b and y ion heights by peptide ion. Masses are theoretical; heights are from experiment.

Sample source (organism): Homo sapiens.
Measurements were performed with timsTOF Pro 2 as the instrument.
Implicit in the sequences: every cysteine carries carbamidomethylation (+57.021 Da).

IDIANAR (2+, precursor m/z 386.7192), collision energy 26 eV
229.118 34 b2
246.156 29 y2
342.202 14 b3
360.199 27 y3
431.236 60 y4
544.320 72 y5
659.347 100 y6

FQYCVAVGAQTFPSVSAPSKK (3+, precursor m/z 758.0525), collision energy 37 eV
276.134 52 b2
439.198 100 b3
450.761 33 y9++
459.293 53 y4
524.295 63 y10++
530.330 38 y5
599.228 63 b4
617.362 41 y6
698.297 36 b5
702.878 15 y14++
716.430 88 y7
769.334 29 b6
787.930 66 y16++
803.462 16 y8
837.465 33 y17++
868.402 36 b7
900.515 42 y9
917.480 97 y18++
999.012 14 y19++
1047.583 15 y10
1148.631 32 y11
1225.567 29 b11
1276.690 14 y12
1347.727 27 y13
1404.748 15 y14

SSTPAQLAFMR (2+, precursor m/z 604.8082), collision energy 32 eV
306.159 87 y2
453.228 89 y3
524.265 100 y4
637.349 47 y5
765.408 81 y6
836.445 75 y7
933.497 98 y8
1034.545 19 y9

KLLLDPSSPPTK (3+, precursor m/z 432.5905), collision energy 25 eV
345.213 100 y3
355.270 34 b3
357.195 84 y7++
442.266 57 y4
468.354 61 b4
529.298 83 y5
583.381 53 b5
616.330 42 y6
854.498 42 b8

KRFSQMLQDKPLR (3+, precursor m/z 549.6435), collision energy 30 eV
385.256 100 y3
432.272 47 b3
513.351 87 y4
628.378 53 y5
647.362 58 b5
756.436 60 y6
778.403 22 b6
869.520 49 y7
891.487 47 b7

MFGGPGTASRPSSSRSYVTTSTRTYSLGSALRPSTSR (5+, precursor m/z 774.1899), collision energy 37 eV
262.151 50 y2
279.116 47 b2
336.138 37 b3
352.196 51 y6++
393.159 20 b4
408.738 61 y7++
450.231 36 y4
487.773 44 y9++
516.283 41 y10++
530.256 62 b11++
547.233 9 b6
547.283 100 y5
572.825 44 y11++
573.772 69 b12++
616.341 73 y12++
697.873 9 y13++
748.397 56 y14++
913.436 60 b18++
962.451 22 b10
1014.484 9 b20++
1021.535 53 y19++
1108.524 54 b22++

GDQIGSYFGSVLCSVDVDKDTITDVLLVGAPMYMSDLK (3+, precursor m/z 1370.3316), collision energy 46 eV
984.453 41 y8
1055.490 19 y9
1112.511 43 y10
1179.052 86 b22++
1211.580 17 y11
1324.664 60 y12
1336.623 19 b25++
1449.708 38 b27++
1499.242 17 b28++
1499.745 40 y27++
1563.271 100 b30++

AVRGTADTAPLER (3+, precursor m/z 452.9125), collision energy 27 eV
304.162 59 y2
417.246 43 y3
527.288 22 b11++
585.336 57 y5
643.347 100 y12++
686.383 66 y6
772.395 23 b8

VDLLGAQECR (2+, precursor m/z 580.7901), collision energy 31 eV
328.187 64 b3
441.271 53 b4
464.192 32 y3
592.251 41 y4
663.288 62 y5
720.309 100 y6
833.393 33 y7
946.477 86 y8
1061.504 32 y9

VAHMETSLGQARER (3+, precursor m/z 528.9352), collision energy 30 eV
266.154 11 y4++
304.162 14 y2
308.172 15 b3
330.183 11 y5++
415.236 22 y7++
435.213 14 b8++
439.212 10 b4
458.752 7 y8++
509.275 66 y9++
531.300 11 y4
573.797 68 y10++
639.317 100 y11++
641.322 8 b12++
669.302 3 b6
707.846 26 y12++
716.380 17 y6
743.365 9 y13++
756.334 10 b7
829.464 3 y7
916.496 5 y8
1017.544 3 y9
1054.499 6 b10
1146.586 11 y10